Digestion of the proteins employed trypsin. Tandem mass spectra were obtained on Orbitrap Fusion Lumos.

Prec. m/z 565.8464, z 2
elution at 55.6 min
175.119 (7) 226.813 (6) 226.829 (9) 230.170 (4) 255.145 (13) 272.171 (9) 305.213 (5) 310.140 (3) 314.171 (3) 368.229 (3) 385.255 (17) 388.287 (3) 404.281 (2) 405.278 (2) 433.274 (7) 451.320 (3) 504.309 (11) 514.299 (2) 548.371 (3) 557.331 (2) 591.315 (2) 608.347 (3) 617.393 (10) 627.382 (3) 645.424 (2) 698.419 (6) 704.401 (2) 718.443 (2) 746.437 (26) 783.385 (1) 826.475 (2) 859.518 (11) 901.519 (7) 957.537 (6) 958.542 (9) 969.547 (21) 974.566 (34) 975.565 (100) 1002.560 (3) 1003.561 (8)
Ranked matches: {"(+304.21)-QALELPR": "99%"}
Mods: a TMTpro tag on the N-terminus
Backbone bonds with an ion: 6 of 6
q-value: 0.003
Precursor neutral mass: 1129.678 Da
Stretches of unproven order: none
Peak assignments:
y1+ 175.119
y2-NH3+ 255.145
y2+ 272.171
intact tag 305.213
internal ALE 314.171
y3-NH3+ 368.229
y3+ 385.255
a1+ 405.278
b1+ 433.274
b2+ 504.309
y4+ 514.299
p-NH3++ 557.331
b3+ 617.393
y5+ 627.382
y6+ 698.419
a4+ 718.443
b4+ 746.437
b5+ 859.518